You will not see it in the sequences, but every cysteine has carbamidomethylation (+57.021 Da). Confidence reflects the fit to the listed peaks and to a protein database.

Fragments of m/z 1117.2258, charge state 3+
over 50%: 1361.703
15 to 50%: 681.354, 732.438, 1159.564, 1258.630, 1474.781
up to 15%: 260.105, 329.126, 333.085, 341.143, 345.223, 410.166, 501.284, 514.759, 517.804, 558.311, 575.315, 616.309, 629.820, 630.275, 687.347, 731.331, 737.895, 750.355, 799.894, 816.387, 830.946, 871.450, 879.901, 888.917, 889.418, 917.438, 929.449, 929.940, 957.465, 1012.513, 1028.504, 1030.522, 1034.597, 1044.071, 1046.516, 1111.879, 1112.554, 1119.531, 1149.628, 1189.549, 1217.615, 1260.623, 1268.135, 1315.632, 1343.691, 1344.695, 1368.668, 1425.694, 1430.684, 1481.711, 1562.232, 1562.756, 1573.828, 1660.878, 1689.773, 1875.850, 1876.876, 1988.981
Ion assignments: 732.44 [y6]; 1034.60 [y9]; 517.80 [y9²⁺]; 1149.63 [y10]; 575.32 [y10²⁺]; 1361.70 [y12]; 681.35 [y12²⁺]; 1474.78 [y13]; 737.90 [y13²⁺]; 1660.88 [y15]; 830.95 [y15²⁺]; 1046.52 [y19²⁺]; 501.28 [b4]; 616.31 [b5]; 687.35 [b6]; 816.39 [b7]; 917.44 [b8]; 1030.52 [b9]; 1159.56 [b10]; 1258.63 [b11]; 629.82 [b11²⁺]; 1430.68 [b13]; 1689.77 [b15]; 888.92 [b16²⁺]; 1988.98 [b18]; 1343.69 [y12-H2O]; 1012.51 [b9-H2O]; 879.90 [b16-H2O²⁺]; 929.94 [b17-NH3²⁺]; 260.11 [int. VC]; 333.09 [int. GDC]; 630.28 [int. PDDSSK]; 889.42 [b16²⁺ 13C]; 1344.70 [y12-H2O 13C]
Peptide: KVCIDAETLEVGDCVSVIPDDSSKPLYLAR
Chance of being right: 99%
Close rivals: nothing close
Formula: C144H237N37O50S2
Calculated monoisotopic mass: 3348.6581 Da
Intensity explained: 76%
Cleavages seen: 16 of 29
Taxon: Homo sapiens
Order not shown by the fragments: K1-I4, G12-D13, C14-V15, P19-D20, S22-K24, P25-R30

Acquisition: Origin (species): Homo sapiens. Conditions of this sample: strain: K562; treatment: none (nuclear proteome); extract: nuclear extract, FASP digest; method: label-free, SAX fractionation; fraction: SAX pH 3. Digestion protease: trypsin. Fragmentation was carried out by HCD.